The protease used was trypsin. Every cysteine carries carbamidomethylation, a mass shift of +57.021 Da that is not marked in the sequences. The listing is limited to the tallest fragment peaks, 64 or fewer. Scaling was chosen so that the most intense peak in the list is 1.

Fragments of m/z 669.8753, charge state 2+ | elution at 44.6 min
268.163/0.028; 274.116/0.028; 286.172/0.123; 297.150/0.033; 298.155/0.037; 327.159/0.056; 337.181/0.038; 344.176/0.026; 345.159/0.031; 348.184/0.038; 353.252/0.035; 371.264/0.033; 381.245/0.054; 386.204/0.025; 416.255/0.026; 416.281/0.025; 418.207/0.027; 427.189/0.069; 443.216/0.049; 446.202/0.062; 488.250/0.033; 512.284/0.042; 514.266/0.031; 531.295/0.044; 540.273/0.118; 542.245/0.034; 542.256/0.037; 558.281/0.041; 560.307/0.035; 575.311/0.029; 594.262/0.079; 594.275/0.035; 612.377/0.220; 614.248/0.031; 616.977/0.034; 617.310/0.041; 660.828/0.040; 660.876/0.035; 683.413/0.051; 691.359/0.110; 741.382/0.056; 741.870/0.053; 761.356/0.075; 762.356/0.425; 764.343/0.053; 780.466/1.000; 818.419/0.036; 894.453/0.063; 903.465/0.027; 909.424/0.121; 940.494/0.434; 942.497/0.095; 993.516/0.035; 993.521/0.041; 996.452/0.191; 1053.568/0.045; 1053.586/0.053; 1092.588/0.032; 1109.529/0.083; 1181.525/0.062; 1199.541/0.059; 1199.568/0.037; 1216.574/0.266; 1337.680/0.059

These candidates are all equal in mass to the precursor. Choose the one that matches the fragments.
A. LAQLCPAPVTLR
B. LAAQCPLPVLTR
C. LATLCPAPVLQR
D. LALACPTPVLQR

C fits best. Matched fragment ions of the b and y series: 0 for A, 0 for B, 7 for C and 2 for D.

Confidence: 99%
Peak labels: b3-H2O = 268.163; b3 = 286.172; b4-H2O = 381.245; y3 = 416.255; internal-ATLC = 446.202; y5 = 612.377; parent-H2O²⁺ = 660.876; y6 = 683.413; y7 = 780.466; y8 = 940.494; y9 = 1053.586